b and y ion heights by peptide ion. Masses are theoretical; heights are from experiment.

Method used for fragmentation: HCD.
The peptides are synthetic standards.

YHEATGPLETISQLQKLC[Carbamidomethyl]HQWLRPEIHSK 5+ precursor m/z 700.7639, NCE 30
{147.11, 1609} y(1)
{234.14, 2519} y(2)
{301.13, 2973} b(2)
{378.67, 3603} b(7)^2
{430.17, 1207} b(3)
{435.21, 751} b(8)^2
{484.29, 411} y(4)
{499.73, 1235} b(9)^2
{501.21, 484} b(4)
{550.26, 875} b(10)^2
{583.33, 643} y(9)^2
{602.26, 625} b(5)
{613.33, 882} y(5)
{647.36, 786} y(10)^2
{659.28, 8002} b(6)
{691.71, 1285} y(16)^3
{715.89, 527} y(11)^2
{734.40, 1421} y(17)^3
{763.41, 9999} y(18)^3
{795.90, 638} y(12)^2
{801.10, 3269} y(19)^3
{834.78, 3916} y(20)^3
{852.44, 1604} y(13)^2
{866.48, 1011} y(7)
{869.42, 2793} b(8)
{877.80, 3991} y(21)^3
{915.49, 837} y(22)^3
{916.49, 1966} y(14)^2
{980.52, 1424} y(15)^2
{998.46, 1424} b(9)
{1144.61, 780} y(18)^2

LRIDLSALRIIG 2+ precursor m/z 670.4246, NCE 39
{189.12, 1557} y(2)
{270.19, 3735} b(2)
{383.28, 351} b(3)
{385.23, 536} b(7)^2
{458.31, 1062} y(4)
{498.30, 8935} b(4)
{519.82, 9999} b(9)^2
{571.39, 931} y(5)
{576.37, 2082} b(10)^2
{611.39, 1181} b(5)
{613.88, 1245} y(11)^2
{632.91, 2065} b(11)^2
{642.43, 2212} y(6)
{698.42, 1975} b(6)
{729.46, 4233} y(7)
{769.46, 6869} b(7)
{842.55, 9989} y(8)
{882.54, 2541} b(8)
{957.57, 5839} y(9)
{1070.66, 7192} y(10)

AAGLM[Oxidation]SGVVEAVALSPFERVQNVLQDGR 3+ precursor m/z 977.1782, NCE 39
{143.08, 1301} b(2)
{175.12, 1000} y(1)
{200.10, 3508} b(3)
{232.14, 9999} y(2)
{238.12, 197} y(4)^2
{313.19, 1005} b(4)
{347.17, 501} y(3)
{460.22, 348} b(5)
{465.24, 71} y(8)^2
{475.23, 465} y(4)
{547.25, 76} b(6)
{588.31, 512} y(5)
{592.83, 787} y(10)^2
{657.35, 164} y(11)^2
{687.38, 296} y(6)
{703.34, 176} b(8)
{779.41, 627} y(13)^2
{801.42, 363} y(7)
{802.41, 141} b(9)
{822.93, 715} y(14)^2
{879.47, 434} y(15)^2
{914.99, 1081} y(16)^2
{929.48, 359} y(8)
{964.52, 781} y(17)^2
{1000.04, 1750} y(18)^2
{1001.03, 597} b(20)^2
{1028.55, 418} y(9)
{1064.56, 1666} y(19)^2
{1065.06, 1815} b(21)^2
{1114.10, 2112} y(20)^2
{1163.63, 412} y(21)^2
{1171.61, 79} b(23)^2
{1184.65, 131} y(10)
{1192.14, 1072} y(22)^2
{1228.15, 84} b(24)^2
{1235.66, 1538} y(23)^2
{1309.17, 61} y(24)^2
{1313.69, 74} y(11)
{1557.81, 66} y(13)

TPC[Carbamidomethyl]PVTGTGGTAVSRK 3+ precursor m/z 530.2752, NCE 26
{147.11, 538} y(1)
{199.11, 1172} b(2)
{245.16, 467} y(4)^2
{280.68, 852} y(5)^2
{331.20, 877} y(6)^2
{359.14, 723} b(3)
{359.71, 1389} y(7)^2
{388.22, 1588} y(8)^2
{390.25, 1261} y(3)
{438.75, 493} y(9)^2
{467.26, 648} y(10)^2
{489.31, 2140} y(4)
{517.78, 1131} y(11)^2
{555.26, 610} b(5)
{560.35, 2325} y(5)
{567.32, 853} y(12)^2
{615.84, 9999} y(13)^2
{656.31, 387} b(6)
{661.40, 527} y(6)
{695.86, 4846} y(14)^2
{713.33, 824} b(7)
{744.39, 594} y(15)^2
{775.44, 1021} y(8)
{928.42, 470} b(10)

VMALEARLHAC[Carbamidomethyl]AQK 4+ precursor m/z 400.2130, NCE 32
{147.11, 5854} y(1)
{231.12, 480} b(2)
{275.17, 1012} y(2)
{346.21, 1417} y(3)
{352.19, 312} y(9)^3
{432.90, 942} y(11)^3
{506.24, 2483} y(4)
{527.78, 4973} y(9)^2
{577.28, 2776} y(5)
{592.30, 9999} y(10)^2
{648.85, 6640} y(11)^2
{684.36, 6298} y(12)^2
{714.34, 496} y(6)

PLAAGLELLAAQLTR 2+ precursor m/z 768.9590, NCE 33
{175.12, 1404} y(1)
{211.14, 8900} b(2)
{276.17, 574} y(2)
{282.18, 9999} b(3)
{353.22, 3515} b(4)
{389.25, 697} y(3)
{410.24, 2678} b(5)
{517.31, 1219} y(4)
{523.32, 2030} b(6)
{588.35, 3549} y(5)
{652.37, 2634} b(7)
{659.38, 6484} y(6)
{765.45, 1700} b(8)
{772.47, 7118} y(7)
{878.53, 539} b(9)
{885.55, 5707} y(8)
{1014.59, 8442} y(9)
{1127.68, 2707} y(10)
{1184.70, 8407} y(11)
{1255.74, 6410} y(12)
{1326.77, 8920} y(13)
{1439.86, 1106} y(14)

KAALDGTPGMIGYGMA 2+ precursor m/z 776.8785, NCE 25
{221.10, 5048} y(2)
{271.18, 471} b(3)
{278.12, 5908} y(3)
{384.26, 1050} b(4)
{441.18, 2118} y(4)
{471.74, 888} b(10)^2
{498.20, 3464} y(5)
{499.29, 1204} b(5)
{528.28, 996} b(11)^2
{556.31, 842} b(6)
{556.79, 4116} b(12)^2
{611.29, 2824} y(6)
{638.32, 2196} b(13)^2
{657.36, 8896} b(7)
{666.83, 9999} b(14)^2
{732.35, 2138} b(15)^2
{754.41, 429} b(8)
{811.43, 814} b(9)
{896.40, 7533} y(9)
{942.47, 6869} b(10)
{1055.56, 9052} b(11)
{1112.58, 6752} b(12)
{1169.50, 342} y(12)
{1275.64, 3337} b(13)
{1332.66, 3759} b(14)

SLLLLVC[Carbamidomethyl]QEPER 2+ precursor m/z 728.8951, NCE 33
{175.12, 1538} y(1)
{201.12, 6508} b(2)
{304.16, 108} y(2)
{314.21, 9530} b(3)
{401.21, 4419} y(3)
{409.68, 539} y(6)^2
{427.29, 3571} b(4)
{459.21, 225} y(7)^2
{515.75, 270} y(8)^2
{530.26, 1548} y(4)
{540.38, 1168} b(5)
{572.29, 189} y(9)^2
{628.84, 108} y(10)^2
{639.44, 257} b(6)
{658.32, 1835} y(5)
{818.35, 8276} y(6)
{917.41, 9999} y(7)
{1030.50, 7885} y(8)
{1056.58, 53} b(9)
{1143.58, 3347} y(9)
{1256.67, 986} y(10)

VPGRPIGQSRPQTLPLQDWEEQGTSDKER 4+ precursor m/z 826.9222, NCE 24
{175.12, 1883} y(1)
{368.19, 727} y(6)^2
{396.70, 1609} y(7)^2
{410.25, 845} b(4)
{432.26, 2021} y(3)
{460.73, 2095} y(8)^2
{496.62, 574} b(14)^3
{524.80, 1278} b(10)^2
{525.25, 1974} y(9)^2
{547.28, 770} y(4)
{589.77, 1139} y(10)^2
{609.35, 456} b(17)^3
{634.32, 1587} y(5)
{647.69, 1044} b(18)^3
{682.81, 2871} y(11)^2
{687.88, 938} b(13)^2
{709.72, 526} b(19)^3
{735.36, 1431} y(6)
{740.32, 892} y(12)^2
{744.43, 6327} b(14)^2
{752.73, 1196} b(20)^3
{792.38, 5854} y(7)
{838.43, 1263} b(22)^3
{849.49, 3718} b(16)^2
{857.44, 649} b(23)^3
{913.52, 3415} b(17)^2
{920.44, 3171} y(8)
{971.04, 9999} b(18)^2
{1044.19, 781} b(28)^3
{1049.49, 2690} y(9)
{1064.08, 2629} b(19)^2
{1128.60, 2695} b(20)^2
{1178.53, 1091} y(10)
{1193.12, 1297} b(21)^2

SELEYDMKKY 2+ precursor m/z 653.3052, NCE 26
{182.08, 914} y(1)
{217.08, 9999} b(2)
{310.18, 2507} y(2)
{330.17, 3308} b(3)
{424.20, 348} y(6)^2
{438.27, 1044} y(3)
{459.21, 2221} b(4)
{488.73, 563} y(7)^2
{545.27, 7768} y(8)^2
{562.77, 671} b(9)^2
{569.31, 1620} y(4)
{609.79, 994} y(9)^2
{622.27, 358} b(5)
{684.34, 2171} y(5)
{737.30, 772} b(6)
{847.40, 5312} y(6)
{868.34, 405} b(7)
{976.44, 4721} y(7)
{996.43, 285} b(8)
{1089.53, 3828} y(8)
{1124.53, 580} b(9)
{1218.57, 73} y(9)

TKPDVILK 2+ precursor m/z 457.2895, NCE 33
{147.11, 1955} y(1)
{230.15, 1733} b(2)
{260.20, 997} y(2)
{342.72, 921} y(6)^2
{373.28, 679} y(3)
{406.77, 259} y(7)^2
{472.35, 1052} y(4)
{684.43, 9999} y(6)

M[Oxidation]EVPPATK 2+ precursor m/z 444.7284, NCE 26
{147.11, 463} y(1)
{248.16, 358} y(2)
{257.16, 282} y(5)^2
{277.09, 2907} b(2)
{306.69, 139} y(6)^2
{376.15, 3938} b(3)
{416.25, 608} y(4)
{513.30, 9999} y(5)
{612.37, 2854} y(6)
{641.30, 54} b(6)
{741.41, 626} y(7)